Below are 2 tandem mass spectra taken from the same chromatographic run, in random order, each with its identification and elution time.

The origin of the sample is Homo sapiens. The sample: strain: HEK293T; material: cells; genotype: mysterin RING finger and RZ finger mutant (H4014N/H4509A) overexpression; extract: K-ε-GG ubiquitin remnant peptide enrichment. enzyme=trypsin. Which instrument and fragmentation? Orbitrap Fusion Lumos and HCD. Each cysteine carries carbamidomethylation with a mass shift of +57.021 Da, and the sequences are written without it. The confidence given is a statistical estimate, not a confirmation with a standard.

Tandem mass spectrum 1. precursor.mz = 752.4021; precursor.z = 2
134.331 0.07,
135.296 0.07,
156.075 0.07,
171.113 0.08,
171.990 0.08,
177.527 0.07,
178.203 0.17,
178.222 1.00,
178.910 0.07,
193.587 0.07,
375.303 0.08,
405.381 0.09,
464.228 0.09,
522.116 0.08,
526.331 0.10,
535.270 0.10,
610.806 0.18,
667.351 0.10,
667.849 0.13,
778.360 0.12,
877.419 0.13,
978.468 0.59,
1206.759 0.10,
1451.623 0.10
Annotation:
464.228 → y4
535.270 → y5 +A
778.360 → y7 +NE
877.419 → y8 +V
978.468 → y9 +T
610.806 → y10²⁺ +K[GG]
667.351 → y11²⁺ +I
171.113 → b2 +VA
526.331 → b4 +IK[GG]
667.849 → y11²⁺ M+1
Putative peptide: VAIK[GG]TVNEAASMR 99%
Retention time: 49.8 min

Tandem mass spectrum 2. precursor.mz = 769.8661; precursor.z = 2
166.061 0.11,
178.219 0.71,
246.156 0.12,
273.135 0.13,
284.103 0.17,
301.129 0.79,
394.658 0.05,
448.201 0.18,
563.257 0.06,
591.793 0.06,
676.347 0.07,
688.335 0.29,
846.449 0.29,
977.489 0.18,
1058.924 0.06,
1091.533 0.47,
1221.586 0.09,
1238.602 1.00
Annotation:
246.156 → y2 +AR
563.257 → y5 +MGE
676.347 → y6 +L
846.449 → y8 +GL
977.489 → y9 +M
1091.533 → y10 +N
1238.602 → y11 +F
688.335 → y12²⁺ +H
301.129 → b2 +YH
448.201 → b3 +F
1221.586 → y11-NH3
273.135 → a2
Putative peptide: YHFNMGLLMGEAR 99%
Retention time: 75.6 min